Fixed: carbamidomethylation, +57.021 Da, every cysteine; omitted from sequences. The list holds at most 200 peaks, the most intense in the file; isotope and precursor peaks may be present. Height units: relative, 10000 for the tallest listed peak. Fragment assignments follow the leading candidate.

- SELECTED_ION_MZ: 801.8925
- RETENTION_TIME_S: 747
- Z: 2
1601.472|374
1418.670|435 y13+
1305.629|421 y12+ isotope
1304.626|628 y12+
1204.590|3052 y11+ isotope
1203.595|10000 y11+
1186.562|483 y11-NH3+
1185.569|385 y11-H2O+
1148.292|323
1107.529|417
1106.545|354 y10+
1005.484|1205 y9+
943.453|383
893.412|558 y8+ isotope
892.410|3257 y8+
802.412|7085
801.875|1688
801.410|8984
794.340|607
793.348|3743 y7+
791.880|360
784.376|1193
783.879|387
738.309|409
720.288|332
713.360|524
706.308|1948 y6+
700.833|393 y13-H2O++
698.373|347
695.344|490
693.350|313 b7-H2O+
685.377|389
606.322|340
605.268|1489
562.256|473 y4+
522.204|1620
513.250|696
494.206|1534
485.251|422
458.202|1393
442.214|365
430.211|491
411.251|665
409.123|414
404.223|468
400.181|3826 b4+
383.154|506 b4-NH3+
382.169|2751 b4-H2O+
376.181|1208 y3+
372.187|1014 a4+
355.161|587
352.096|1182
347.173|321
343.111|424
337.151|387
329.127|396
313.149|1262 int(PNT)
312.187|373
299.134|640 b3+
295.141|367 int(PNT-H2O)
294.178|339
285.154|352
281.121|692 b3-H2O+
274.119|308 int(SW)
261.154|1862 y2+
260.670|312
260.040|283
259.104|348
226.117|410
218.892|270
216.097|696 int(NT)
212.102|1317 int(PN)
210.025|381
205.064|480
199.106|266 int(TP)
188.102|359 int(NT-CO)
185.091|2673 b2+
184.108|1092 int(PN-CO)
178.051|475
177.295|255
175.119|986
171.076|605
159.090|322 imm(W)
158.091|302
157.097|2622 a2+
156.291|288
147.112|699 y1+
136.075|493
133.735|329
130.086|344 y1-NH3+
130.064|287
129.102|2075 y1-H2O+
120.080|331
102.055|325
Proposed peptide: SPNTPTIVSGSWDNK [firm, 99%]
Mods: none
Chemical formula: C69H107N19O25
Calculated mass: 1601.7686 Da
Precursor error: +1.2 ppm
Intensity explained: 54%
Species: Dictyostelium discoideum
Cleavage: one end was not made by the enzyme
Residues whose order the peaks leave open: S1-P2, G10-S11

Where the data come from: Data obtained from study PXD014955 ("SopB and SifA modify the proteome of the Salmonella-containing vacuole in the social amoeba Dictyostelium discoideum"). The study's record names Dictyostelium discoideum and Salmonella enterica subsp. enterica serovar Typhimurium str. 14028S. The sample: fraction: gel slice 7. Digestion of the proteins employed trypsin. Note that the data were acquired on Q Exactive with HCD fragmentation.